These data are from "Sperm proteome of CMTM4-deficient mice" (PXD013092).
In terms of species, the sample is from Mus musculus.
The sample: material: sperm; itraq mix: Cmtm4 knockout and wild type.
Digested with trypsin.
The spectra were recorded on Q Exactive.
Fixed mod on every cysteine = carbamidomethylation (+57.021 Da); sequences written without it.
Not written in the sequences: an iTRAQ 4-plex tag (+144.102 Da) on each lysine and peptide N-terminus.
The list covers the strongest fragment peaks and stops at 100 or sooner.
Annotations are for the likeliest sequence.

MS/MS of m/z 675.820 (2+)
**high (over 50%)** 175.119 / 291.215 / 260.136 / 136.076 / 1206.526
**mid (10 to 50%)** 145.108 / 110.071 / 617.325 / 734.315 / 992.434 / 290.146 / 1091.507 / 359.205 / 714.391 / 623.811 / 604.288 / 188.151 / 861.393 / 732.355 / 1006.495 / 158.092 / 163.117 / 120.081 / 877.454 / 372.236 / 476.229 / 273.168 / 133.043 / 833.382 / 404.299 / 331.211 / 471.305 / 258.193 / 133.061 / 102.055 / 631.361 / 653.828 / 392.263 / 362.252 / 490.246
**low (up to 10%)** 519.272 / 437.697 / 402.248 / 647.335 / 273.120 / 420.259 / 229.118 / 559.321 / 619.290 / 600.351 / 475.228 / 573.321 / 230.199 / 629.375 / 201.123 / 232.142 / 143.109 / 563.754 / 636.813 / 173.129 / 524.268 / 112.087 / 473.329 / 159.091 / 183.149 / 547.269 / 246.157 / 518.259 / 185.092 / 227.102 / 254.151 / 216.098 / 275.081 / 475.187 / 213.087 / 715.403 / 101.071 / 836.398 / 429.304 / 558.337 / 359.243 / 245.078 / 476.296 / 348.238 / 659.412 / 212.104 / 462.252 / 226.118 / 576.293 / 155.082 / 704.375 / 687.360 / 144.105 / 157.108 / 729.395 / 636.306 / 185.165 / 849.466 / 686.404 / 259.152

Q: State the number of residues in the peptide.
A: Peptide length = 10 residues.

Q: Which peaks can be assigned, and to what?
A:
m/z 102.055: E immonium
m/z 112.087: R-NH3 immonium
m/z 145.108: tag ion
m/z 157.108: y1-H2O
m/z 158.092: y1-NH3
m/z 175.119: y1
m/z 232.142: a1
m/z 260.136: b1
m/z 273.120: y2-NH3
m/z 290.146: y2
m/z 331.211: a2
m/z 359.205: b2
m/z 462.252: a3
m/z 475.187: int. VMED
m/z 490.246: b3
m/z 518.259: y4
m/z 617.325: y5
m/z 619.290: b4
m/z 732.355: y6
m/z 734.315: b5
m/z 833.382: b6
m/z 861.393: y7
m/z 992.434: y8
m/z 1091.507: y9

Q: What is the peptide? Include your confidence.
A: DVMEDVVEDR
Estimated confidence: secure, 99%